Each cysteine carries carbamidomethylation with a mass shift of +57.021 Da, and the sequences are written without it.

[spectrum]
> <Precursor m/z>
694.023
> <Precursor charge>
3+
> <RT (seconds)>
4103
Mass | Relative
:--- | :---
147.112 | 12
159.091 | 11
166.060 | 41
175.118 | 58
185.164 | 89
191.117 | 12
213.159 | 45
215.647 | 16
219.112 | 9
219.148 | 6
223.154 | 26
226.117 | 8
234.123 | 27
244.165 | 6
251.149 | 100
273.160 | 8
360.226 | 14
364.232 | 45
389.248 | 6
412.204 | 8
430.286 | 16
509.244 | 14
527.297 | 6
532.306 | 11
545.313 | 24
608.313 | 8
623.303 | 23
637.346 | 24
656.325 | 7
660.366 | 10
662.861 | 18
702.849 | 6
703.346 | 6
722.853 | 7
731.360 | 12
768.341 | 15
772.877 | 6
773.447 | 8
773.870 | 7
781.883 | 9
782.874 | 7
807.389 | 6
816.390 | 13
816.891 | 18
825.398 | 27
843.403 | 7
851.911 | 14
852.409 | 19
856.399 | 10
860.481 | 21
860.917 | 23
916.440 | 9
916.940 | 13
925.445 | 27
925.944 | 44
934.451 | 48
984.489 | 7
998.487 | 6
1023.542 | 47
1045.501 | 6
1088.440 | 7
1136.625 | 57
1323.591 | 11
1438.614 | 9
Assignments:
ion	m/z
y1	175.12
y3	430.29
y3^2	215.65
y4	545.31
y4^2	273.16
y6^2	412.20
y11^2	702.85
y12^2	731.36
y13^2	781.88
y14^2	825.40
y15^2	860.92
y16^2	934.45
y16^3	623.30
y17^3	656.33
b2	213.16
b3	360.23
y4-18	527.30
y12-17^2	722.85
y13-18^2	772.88
y14-18^2	816.39
y15-18^2	851.91
y15-17^2	852.41
y16-18^2	925.45
y16-17^2	925.94
a2	185.16
internal-FA-28	191.12
internal-FA	219.11
y11^2 isotope	703.35
y14-18^2 isotope	816.89
Ranking:
  LVFASTGPVNRDYDDVRR, 0.99
Chemical formula: C90H142N28O29; Theoretical neutral mass: 2079.0498 Da; Bond coverage: 11 of 17; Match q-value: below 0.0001; Protein match: Zgc:152830 (zgc:152830, A0A671U9K6); Taxon: Sparus aurata; Observed mass: 2079.047 Da; Residues the ladder does not order: P8-D12, Y13-D14, V16-R17

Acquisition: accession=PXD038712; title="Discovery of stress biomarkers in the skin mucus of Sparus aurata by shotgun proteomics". Sample source (organism): Sparus aurata. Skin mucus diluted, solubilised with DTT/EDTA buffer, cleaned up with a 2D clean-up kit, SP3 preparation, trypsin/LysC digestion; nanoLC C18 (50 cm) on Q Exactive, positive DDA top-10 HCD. The sample: material: skin mucus; treatment: hypoxia. The protein sample was treated with trypsin for digestion. Which instrument? Q Exactive.